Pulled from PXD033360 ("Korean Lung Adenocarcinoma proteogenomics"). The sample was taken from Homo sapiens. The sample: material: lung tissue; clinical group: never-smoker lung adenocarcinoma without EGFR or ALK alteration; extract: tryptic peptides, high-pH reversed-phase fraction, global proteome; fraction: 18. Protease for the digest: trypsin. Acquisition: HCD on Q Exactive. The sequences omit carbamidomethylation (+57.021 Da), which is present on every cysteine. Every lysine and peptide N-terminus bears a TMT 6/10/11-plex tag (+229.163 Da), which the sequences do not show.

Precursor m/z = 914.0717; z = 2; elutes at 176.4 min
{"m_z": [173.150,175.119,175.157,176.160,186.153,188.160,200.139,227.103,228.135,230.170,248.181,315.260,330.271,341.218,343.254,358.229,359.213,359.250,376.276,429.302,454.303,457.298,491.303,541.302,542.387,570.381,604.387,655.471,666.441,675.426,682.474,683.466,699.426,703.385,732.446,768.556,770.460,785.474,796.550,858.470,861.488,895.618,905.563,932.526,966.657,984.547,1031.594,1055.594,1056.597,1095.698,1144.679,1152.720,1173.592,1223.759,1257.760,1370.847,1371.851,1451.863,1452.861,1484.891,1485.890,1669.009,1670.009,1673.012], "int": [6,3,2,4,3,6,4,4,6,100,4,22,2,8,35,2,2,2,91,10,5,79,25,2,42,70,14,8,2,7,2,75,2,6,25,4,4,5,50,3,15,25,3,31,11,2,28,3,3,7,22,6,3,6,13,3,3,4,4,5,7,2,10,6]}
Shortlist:
* LNIIIVAEGAIDK [0.99]
Theoretical neutral mass: 1826.1283 Da
Precursor mass error: +0.3 ppm
Protein match: ATP-dependent 6-phosphofructokinase, muscle type (PFKM, P08237)
Organism: Homo sapiens
Order not fixed by the main ion series: none
Assigned peaks: 376.276 [y1]; 491.303 [y2]; 604.387 [y3]; 675.426 [y4]; 732.446 [y5]; 861.488 [y6]; 932.526 [y7]; 1031.594 [y8]; 1144.679 [y9]; 1257.760 [y10]; 1370.847 [y11]; 1484.891 [y12]; 343.254 [b1]; 457.298 [b2]; 570.381 [b3]; 683.466 [b4]; 796.550 [b5]; 895.618 [b6]; 966.657 [b7]; 1095.698 [b8]; 1152.720 [b9]; 1223.759 [b10]; 1451.863 [b12]; 359.250 [y1-NH3]; 666.441 [b4-NH3]; 315.260 [a1]; 429.302 [a2]; 542.387 [a3]; 655.471 [a4]; 768.556 [a5]; 905.563 [precursor-NH3^2]; 200.139 [internal NI-CO]; 228.135 [internal NI]; 341.218 [internal NII]; 454.303 [internal NIII]; 230.170 [cleaved tag]; 1371.851 [y11 13C]; 1452.861 [b12 13C]; 1485.890 [y12 13C]